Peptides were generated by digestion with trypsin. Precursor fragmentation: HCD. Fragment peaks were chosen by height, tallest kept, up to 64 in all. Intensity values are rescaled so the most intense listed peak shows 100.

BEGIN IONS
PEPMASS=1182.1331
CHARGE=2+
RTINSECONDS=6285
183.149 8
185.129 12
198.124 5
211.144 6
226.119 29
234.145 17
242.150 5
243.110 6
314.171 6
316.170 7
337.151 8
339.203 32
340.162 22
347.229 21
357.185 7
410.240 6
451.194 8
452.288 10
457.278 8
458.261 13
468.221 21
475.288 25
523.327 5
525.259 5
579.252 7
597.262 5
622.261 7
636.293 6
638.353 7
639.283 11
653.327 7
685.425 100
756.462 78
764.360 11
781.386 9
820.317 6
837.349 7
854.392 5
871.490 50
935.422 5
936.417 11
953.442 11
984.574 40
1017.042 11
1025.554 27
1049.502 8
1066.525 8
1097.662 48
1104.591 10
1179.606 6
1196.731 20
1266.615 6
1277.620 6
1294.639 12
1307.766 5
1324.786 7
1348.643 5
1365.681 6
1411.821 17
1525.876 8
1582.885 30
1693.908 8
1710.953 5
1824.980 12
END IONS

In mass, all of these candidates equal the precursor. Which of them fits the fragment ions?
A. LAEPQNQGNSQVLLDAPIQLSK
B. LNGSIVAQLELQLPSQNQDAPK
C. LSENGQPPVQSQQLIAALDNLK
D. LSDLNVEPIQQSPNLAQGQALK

A, namely LAEPQNQGNSQVLLDAPIQLSK. The counts of b and y ions that match are 21 for A, 1 for B, 0 for C and 0 for D.

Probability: 0.99
Labelled peaks:
y2+ +SK 234.145
y3+ +L 347.229
y4+ +Q 475.288
y6+ +PI 685.425
y7+ +A 756.462
y8+ +D 871.490
y9+ +L 984.574
y10+ +L 1097.662
y11+ +V 1196.731
y12+ +Q 1324.786
y13+ +S 1411.821
y14+ +N 1525.876
y15+ +G 1582.885
y16+ +Q 1710.953
y17+ +N 1824.980
y19++ +PQ 1025.554
b2+ +LA 185.129
b3+ +E 314.171
b6+ +PQN 653.327
b7+ +Q 781.386
b12+ 1266.615
y4-H2O+ 457.278
y4-NH3+ 458.261
y12-NH3+ 1307.766
y16-NH3+ 1693.908
y19-NH3++ 1017.042
b6-NH3+ 636.293
b7-NH3+ 764.360
b9-NH3+ 935.422
int(PI-CO) 183.149
int(PQ-CO) 198.124
int(PI) 211.144
int(PQ) 226.119
int(IQ) 242.150
int(QN) 243.110
int(PIQ) 339.203
int(PQN) 340.162
int(APIQ) 410.240
int(PIQL) 452.288
int(PQNQ) 468.221
int(PQNQGN) 639.283